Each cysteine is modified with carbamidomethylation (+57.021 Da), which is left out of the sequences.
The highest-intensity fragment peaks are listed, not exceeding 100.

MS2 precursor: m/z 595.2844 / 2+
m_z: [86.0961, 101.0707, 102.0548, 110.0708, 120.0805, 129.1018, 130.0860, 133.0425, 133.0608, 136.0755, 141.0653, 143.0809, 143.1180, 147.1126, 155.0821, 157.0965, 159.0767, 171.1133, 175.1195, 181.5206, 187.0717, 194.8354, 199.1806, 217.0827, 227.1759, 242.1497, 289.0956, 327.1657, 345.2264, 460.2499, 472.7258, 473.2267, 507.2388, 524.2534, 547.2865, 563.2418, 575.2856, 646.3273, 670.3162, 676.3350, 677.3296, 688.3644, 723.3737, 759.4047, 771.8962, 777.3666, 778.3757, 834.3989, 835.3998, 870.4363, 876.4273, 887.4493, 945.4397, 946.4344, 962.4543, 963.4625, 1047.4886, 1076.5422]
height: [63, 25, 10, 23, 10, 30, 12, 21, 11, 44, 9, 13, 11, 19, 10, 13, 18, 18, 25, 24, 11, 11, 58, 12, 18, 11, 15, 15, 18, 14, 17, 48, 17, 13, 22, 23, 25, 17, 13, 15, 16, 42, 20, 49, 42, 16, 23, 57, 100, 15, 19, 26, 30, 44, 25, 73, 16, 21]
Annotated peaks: imm(L/I) 86.0961 | imm(Q) 101.0707 | imm(C(cam)) 133.0425 | b2 143.0809 | y1 175.1195 | y3 345.2264 | y4 460.2499 | y9++ 524.2534 | y5 575.2856 | y6 688.3644 | y7 759.4047 | y8-NH3 870.4363 | y8 887.4493 | y9 1047.4886
Leading candidate: AACQALDDAVR
Match probability: 0.99
PTMs: only the fixed ones; Chemical formula: C47H80N16O18S; Error: -1.2 ppm; Intensity explained: 25%; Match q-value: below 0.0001; Source protein: Protein phosphatase 2C domain-containing protein (TGME49_202610, S8GEE0); Position in protein: 531-541; Species: Toxoplasma gondii; Order not shown by the fragments: A9-V10

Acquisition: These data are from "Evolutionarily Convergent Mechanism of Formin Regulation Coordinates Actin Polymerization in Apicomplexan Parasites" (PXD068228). Organism: Toxoplasma gondii ME49. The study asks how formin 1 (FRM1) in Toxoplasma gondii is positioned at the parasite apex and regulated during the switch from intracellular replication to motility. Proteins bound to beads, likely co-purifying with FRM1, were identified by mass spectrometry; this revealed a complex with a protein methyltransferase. Digested with trypsin. These spectra were measured on Orbitrap Eclipse.